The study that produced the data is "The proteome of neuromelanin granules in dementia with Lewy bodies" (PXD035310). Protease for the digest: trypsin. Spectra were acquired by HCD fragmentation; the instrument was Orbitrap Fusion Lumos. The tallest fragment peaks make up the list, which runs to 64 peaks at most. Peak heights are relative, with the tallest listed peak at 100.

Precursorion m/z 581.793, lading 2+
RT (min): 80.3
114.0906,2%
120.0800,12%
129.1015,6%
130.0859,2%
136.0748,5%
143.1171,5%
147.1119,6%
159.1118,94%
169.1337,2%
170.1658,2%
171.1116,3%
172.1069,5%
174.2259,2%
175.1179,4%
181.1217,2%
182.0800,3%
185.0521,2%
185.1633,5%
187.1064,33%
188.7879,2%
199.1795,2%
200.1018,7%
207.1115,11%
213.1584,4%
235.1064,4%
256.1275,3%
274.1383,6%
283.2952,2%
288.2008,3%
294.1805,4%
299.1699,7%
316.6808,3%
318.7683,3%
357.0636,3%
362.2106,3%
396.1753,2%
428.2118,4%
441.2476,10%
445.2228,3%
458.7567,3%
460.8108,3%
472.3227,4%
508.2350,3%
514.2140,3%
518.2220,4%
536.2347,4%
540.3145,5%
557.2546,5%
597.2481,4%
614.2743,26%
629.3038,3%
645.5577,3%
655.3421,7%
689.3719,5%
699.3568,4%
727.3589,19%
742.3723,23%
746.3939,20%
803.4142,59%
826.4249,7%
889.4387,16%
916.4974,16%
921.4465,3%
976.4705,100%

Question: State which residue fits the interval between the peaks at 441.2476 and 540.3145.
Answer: With a residue mass of 99.0684, valine (V) matches the gap of 99.0669.

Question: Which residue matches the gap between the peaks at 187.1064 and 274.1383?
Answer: A gap of 87.0319 fits serine (S), residue mass 87.0320.

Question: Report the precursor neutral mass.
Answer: Computed: 1161.571 Da. Method: (m/z − 1.00728) × 2.

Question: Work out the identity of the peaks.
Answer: {"147.1119": "y1", "294.1805": "y2", "441.2476": "y3", "540.3145": "y4", "655.3421": "y5", "742.3723": "y6", "889.4387": "y7", "445.2228": "y7++", "976.4705": "y8", "187.1064": "b2", "274.1383": "b3", "508.2350": "b5", "129.1015": "y1-H2O", "130.0859": "y1-NH3", "256.1275": "b3-H2O", "159.1118": "a2", "207.1115": "int. SF-CO", "235.1064": "int. SF", "120.0800": "immonium F"}

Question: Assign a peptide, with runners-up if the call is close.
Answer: SVSFSDVFFK (secure)

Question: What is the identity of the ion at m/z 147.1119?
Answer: The peak at m/z 147.1119 belongs to y1, i.e. the last residue (K), charge 1+.

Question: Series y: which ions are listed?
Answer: y1, y2, y3, y4, y5, y6, y7 and y8.